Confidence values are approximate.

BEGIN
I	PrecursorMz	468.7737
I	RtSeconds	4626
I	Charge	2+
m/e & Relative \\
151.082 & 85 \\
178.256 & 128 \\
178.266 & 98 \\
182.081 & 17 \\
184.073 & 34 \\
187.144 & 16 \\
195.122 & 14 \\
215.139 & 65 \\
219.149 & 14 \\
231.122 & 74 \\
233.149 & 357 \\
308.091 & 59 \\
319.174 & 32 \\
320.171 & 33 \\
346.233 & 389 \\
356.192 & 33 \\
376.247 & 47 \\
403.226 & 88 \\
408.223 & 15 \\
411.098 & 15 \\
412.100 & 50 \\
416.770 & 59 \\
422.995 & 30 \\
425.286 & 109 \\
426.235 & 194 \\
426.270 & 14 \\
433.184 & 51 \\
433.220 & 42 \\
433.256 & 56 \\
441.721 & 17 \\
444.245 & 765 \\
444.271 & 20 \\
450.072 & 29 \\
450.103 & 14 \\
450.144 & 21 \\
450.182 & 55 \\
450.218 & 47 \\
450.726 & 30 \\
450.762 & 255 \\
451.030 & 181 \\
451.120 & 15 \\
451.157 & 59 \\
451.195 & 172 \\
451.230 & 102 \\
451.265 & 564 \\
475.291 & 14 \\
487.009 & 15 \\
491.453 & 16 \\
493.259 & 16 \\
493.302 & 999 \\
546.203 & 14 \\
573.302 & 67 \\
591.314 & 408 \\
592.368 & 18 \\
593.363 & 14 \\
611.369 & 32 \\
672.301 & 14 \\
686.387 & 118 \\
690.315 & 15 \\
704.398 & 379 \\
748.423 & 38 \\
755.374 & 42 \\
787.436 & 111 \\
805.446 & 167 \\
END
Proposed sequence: VASSVFITL, 0.75; else KLSDFLTL, 0.25
Observed mass: 935.533 Da
Identified fragments (first sequence): 215.139 (y2-18), 233.149 (y2), 346.233 (y3), 426.235 (b5-18), 444.245 (b5), 475.291 (y4-18), 493.302 (y4), 573.302 (b6-18), 591.314 (b6), 592.368 (y5), 686.387 (b7-18), 704.398 (b7), 748.423 (y7-18), 787.436 (b8-18), 805.446 (b8)

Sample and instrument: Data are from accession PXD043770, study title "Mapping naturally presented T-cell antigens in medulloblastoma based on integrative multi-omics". The sample derives from Homo sapiens. Recorded for this sample: material: brain tumor tissue; clinical group: medulloblastoma; extract: HLA class I immunoprecipitation (W6/32). The analysis was done without digesting the sample with a protease. MS/MS on Orbitrap Fusion Lumos, fragmentation by CID.